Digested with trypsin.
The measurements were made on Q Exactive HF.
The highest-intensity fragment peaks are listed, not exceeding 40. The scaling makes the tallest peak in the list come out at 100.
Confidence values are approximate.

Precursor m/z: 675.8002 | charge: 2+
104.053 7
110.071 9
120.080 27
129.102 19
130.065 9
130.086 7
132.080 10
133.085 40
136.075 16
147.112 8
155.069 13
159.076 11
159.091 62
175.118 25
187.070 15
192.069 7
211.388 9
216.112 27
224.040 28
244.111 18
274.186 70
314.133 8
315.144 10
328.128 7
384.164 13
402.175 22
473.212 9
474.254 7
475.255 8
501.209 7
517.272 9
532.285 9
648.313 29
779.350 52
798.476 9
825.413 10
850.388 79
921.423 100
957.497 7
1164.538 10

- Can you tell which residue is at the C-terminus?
  Arginine, symbol R.

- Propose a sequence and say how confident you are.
  GEGWAAMMQDVR (very high)

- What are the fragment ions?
  175.118 -> y1, 274.186 -> y2, 517.272 -> y4, 648.313 -> y5, 779.350 -> y6, 850.388 -> y7, 921.423 -> y8, 187.070 -> b2, 501.209 -> b5, 159.076 -> a2, 473.212 -> a5, 315.144 -> GWA internal, 104.053 -> immonium M, 159.091 -> immonium W

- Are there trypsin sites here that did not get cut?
  None.

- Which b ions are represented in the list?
  b2 and b5.